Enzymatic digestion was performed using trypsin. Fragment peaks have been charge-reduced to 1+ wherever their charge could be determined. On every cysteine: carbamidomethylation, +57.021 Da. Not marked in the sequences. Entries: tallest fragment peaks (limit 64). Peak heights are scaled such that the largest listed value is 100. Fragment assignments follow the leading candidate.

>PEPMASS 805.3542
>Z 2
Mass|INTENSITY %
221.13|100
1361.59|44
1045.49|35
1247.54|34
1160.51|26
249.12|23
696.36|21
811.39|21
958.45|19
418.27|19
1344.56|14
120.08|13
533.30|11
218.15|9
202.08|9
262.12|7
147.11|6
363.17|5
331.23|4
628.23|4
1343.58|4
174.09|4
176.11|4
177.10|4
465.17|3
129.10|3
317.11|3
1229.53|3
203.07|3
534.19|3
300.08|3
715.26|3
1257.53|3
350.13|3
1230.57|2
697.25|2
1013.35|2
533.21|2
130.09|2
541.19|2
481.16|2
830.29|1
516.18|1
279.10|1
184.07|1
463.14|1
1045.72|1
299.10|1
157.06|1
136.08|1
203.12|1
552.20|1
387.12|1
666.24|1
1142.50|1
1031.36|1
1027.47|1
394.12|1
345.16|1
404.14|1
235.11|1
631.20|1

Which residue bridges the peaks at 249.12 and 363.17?
A difference of 114.05 is observed; it matches asparagine (N), residue mass 114.04.

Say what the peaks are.
147.11  y1 +K
218.15  y2 +A
331.23  y3 +L
418.27  y4 +S
533.30  y5 +D
696.36  y6 +Y
811.39  y7 +D
958.45  y8 +F
1045.49  y9 +S
1160.51  y10 +D
1247.54  y11 +S
1361.59  y12 +N
249.12  b2 +TF
363.17  b3 +N
129.10  y1-H2O
130.09  y1-NH3
1027.47  y9-H2O
1142.50  y10-H2O
1229.53  y11-H2O
1343.58  y12-H2O
1344.56  y12-NH3
345.16  b3-H2O
221.13  a2
174.09  int(NS-CO)
184.07  int(NS-H2O)
202.08  int(NS)
203.07  int(SD)
235.11  int(SF)
262.12  int(FN)
279.10  int(DY)
299.10  int(NSD-H2O)
317.11  int(NSD)
350.13  int(DSF)
394.12  int(DYD)
404.14  int(NSDS)
481.16  int(DYDS)
541.19  int(FDYD)
120.08  imm. F
136.08  imm. Y

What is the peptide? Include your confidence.
TFNSDSFDYDSLAK (confidence 99%)

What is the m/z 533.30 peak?
The peak at m/z 533.30 is the ion y5, which here means the last 5 residues (DSLAK), charge 1+.

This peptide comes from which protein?
Glucose-induced degradation protein 4 homolog (LOC113491869, A0A7E5V990, Trichoplusia ni), residues 117 to 130.